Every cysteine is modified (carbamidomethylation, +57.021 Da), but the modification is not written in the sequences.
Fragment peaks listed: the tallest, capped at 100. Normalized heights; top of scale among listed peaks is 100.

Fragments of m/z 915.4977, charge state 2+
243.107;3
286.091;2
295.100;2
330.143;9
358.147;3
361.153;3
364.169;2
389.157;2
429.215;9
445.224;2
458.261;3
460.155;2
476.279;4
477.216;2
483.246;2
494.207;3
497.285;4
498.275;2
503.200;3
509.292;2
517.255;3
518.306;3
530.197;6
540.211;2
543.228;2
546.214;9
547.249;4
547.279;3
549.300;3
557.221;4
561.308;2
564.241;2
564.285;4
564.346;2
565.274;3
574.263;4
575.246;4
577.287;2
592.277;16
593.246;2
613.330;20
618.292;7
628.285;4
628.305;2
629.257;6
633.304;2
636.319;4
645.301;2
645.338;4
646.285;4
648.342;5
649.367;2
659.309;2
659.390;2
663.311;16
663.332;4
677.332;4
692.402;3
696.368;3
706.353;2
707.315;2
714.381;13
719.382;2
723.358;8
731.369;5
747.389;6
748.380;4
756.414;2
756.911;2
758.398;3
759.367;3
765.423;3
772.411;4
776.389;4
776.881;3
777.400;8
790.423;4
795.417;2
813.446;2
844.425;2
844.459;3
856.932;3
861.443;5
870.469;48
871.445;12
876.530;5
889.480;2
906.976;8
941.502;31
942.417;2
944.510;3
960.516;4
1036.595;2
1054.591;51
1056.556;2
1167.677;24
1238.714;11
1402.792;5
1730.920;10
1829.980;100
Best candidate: VSNQYAILAGVTHLSEK (high, 99%)
Precursor error: +6.8 ppm | Cleavages seen: 12 of 16 | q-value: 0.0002 | Protein match: ubiquitinyl hydrolase 1 (XAT740_LOCUS19933, A0A814RBH2) | Measured neutral mass: 1828.981 Da | Order not shown by the fragments: S2-N3, L14-K17
Identified fragments: 476.279 -> y4 | 613.330 -> y5 | 714.381 -> y6 | 813.446 -> y7 | 870.469 -> y8 | 941.502 -> y9 | 1054.591 -> y10 | 1167.677 -> y11 | 1238.714 -> y12 | 765.423 -> y14++ | 1730.920 -> y16 | 429.215 -> b4 | 592.277 -> b5 | 663.311 -> b6 | 776.389 -> b7 | 889.480 -> b8 | 960.516 -> b9 | 458.261 -> y4-H2O | 696.368 -> y6-H2O | 756.414 -> y14-H2O++ | 756.911 -> y14-NH3++ | 574.263 -> b5-H2O | 575.246 -> b5-NH3 | 645.301 -> b6-H2O | 646.285 -> b6-NH3 | 759.367 -> b7-NH3 | 906.976 -> precursor-NH3++ | 1829.980 -> precursor | 243.107 -> int. NQ | 330.143 -> int. SNQ

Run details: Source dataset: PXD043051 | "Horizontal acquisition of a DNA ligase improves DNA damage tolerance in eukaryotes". Organism(s): Adineta vaga. Sample details: material: whole animal soluble protein extract. Protein cleavage by trypsin. For these measurements the instrument was timsTOF Pro.